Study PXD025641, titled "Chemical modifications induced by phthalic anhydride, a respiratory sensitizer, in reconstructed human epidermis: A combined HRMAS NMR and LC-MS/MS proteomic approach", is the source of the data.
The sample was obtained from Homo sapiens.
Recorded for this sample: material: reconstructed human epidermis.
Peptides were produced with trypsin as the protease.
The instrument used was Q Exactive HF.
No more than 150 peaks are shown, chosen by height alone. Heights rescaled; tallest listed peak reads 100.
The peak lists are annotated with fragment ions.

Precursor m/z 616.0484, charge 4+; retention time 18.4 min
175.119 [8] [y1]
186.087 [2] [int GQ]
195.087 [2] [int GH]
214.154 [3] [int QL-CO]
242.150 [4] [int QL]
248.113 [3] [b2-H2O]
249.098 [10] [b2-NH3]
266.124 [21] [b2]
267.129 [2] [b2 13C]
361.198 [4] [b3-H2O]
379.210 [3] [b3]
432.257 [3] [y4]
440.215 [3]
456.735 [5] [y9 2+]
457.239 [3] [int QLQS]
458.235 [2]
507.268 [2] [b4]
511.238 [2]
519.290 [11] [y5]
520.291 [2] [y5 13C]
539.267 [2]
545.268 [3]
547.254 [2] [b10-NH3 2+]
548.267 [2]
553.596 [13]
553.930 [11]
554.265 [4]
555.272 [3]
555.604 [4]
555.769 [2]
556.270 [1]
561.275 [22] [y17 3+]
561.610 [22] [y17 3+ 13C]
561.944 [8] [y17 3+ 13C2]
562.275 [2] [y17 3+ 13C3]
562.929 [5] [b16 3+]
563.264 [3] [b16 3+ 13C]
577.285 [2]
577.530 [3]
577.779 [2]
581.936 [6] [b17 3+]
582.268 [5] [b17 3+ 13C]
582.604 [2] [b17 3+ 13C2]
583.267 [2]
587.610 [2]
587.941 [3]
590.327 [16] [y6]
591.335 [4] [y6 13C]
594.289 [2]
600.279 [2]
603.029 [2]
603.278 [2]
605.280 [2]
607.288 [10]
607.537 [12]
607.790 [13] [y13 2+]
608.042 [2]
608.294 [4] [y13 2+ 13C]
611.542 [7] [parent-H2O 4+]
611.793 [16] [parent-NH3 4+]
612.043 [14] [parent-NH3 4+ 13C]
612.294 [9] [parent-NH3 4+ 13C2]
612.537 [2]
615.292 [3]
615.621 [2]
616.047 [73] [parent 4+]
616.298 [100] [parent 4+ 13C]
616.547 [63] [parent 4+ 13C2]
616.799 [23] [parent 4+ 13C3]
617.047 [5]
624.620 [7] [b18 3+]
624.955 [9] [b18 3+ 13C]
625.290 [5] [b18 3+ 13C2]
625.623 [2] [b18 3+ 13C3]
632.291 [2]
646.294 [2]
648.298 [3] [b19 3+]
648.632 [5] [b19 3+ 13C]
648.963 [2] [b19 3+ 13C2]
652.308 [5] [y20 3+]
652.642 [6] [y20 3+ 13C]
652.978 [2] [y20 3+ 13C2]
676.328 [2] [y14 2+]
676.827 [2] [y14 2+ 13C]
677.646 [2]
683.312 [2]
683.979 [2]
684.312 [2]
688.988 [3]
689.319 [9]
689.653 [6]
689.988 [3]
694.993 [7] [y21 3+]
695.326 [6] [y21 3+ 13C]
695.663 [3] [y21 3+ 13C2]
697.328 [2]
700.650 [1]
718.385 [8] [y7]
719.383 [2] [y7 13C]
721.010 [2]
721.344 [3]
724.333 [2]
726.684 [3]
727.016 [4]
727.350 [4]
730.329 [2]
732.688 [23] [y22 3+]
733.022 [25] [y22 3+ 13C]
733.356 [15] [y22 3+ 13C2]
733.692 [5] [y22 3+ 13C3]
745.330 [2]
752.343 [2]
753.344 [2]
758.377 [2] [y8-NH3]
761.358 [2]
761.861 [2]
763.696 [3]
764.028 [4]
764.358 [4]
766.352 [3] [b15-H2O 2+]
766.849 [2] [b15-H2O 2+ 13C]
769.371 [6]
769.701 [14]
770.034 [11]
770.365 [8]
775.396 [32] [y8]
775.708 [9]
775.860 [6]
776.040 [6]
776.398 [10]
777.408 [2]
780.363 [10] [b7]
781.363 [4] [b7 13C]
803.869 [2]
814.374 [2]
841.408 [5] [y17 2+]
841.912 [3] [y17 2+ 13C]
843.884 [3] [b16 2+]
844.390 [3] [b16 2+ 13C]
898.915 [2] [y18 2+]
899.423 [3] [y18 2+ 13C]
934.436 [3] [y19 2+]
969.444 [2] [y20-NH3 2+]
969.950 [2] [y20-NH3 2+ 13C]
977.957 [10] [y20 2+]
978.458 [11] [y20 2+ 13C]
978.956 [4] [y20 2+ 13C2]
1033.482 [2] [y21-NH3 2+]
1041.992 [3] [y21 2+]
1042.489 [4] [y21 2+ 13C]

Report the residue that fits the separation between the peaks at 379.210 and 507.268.
Here the gap is 128.058, a match for glutamine (Q) with its residue mass of 128.059.

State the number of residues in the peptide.
24 residues in total.

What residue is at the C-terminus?
Arginine, symbol R.

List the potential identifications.
HQLQSADSSRHSGTGHGQASSAVR
Match confidence: very high